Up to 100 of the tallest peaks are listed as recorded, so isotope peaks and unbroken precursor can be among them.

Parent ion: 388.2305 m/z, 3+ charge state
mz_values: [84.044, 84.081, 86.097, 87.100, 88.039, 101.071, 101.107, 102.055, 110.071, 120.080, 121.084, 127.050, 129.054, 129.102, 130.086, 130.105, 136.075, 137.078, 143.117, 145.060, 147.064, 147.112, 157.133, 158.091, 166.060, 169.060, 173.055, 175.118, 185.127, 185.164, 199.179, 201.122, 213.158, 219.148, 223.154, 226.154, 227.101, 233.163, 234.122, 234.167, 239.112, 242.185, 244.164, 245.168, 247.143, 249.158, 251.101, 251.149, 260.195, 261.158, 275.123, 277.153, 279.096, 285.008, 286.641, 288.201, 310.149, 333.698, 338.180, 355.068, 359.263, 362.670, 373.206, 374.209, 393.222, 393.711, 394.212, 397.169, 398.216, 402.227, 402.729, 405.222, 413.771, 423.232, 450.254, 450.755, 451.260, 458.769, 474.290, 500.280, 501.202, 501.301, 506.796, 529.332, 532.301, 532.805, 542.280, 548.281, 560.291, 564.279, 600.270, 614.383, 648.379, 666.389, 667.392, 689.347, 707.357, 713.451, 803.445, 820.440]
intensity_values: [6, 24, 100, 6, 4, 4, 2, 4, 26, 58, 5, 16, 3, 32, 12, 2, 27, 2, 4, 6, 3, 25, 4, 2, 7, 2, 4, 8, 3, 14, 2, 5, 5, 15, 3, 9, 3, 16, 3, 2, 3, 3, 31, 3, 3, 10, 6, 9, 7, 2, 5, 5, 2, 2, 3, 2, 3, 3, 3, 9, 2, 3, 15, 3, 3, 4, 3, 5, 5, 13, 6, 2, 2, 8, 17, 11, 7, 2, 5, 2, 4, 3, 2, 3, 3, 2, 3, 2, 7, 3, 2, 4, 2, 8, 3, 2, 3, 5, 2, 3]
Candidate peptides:
- VFIHHTALPK, near certain
Elemental formula: C56H87N15O12 | Theoretical neutral mass: 1161.6659 Da | Error: +3.3 ppm | Cleavages seen: 7 of 9 | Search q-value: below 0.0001 | Source protein: Peptidoglycan recognition protein 5 (pglyrp5, A0A671V1U8) | Precursor neutral mass: 1161.670 Da | Order not shown by the fragments: T6-L8
Ion assignments: y1 at 147.112, y2 at 244.164, y5 at 529.332, y6 at 666.389, y6++ at 333.698, y7 at 803.445, y7++ at 402.227, y8++ at 458.769, y9++ at 532.301, b2 at 247.143, y1-H2O at 129.102, y1-NH3 at 130.086, y2-H2O at 226.154, y6-H2O at 648.379, y7-H2O++ at 393.222, y7-NH3++ at 393.711, y8-NH3++ at 450.254, a2 at 219.148, internal AL-CO at 157.133, internal AL at 185.127, internal IH-CO at 223.154, internal FI-CO at 233.163, internal HT at 239.112, internal IH at 251.149, internal FI at 261.158, internal HH at 275.123, internal HTA at 310.149, internal FIH at 398.216, internal HTAL at 423.232, imm K-NH3 at 84.081, imm L/I at 86.097, imm K at 101.107, imm H at 110.071, imm F at 120.080, imm L/I isotope at 87.100, imm F isotope at 121.084, y1-H2O isotope at 130.105, internal FI-CO isotope at 234.167, y2 isotope at 245.168, y7-NH3++ isotope at 394.212, y7++ isotope at 402.729, y8-NH3++ isotope at 450.755, y8-NH3++ 2nd isotope at 451.260, y9++ isotope at 532.805, y6 isotope at 667.392

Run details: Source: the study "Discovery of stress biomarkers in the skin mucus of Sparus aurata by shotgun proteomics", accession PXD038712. The sample under study is from Sparus aurata. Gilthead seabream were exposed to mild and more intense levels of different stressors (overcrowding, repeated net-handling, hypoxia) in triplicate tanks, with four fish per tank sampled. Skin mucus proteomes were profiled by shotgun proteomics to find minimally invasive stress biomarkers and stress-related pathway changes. Sample conditions: material: skin mucus; treatment: hypoxia. The enzyme used for digestion was trypsin. MS used: Q Exactive.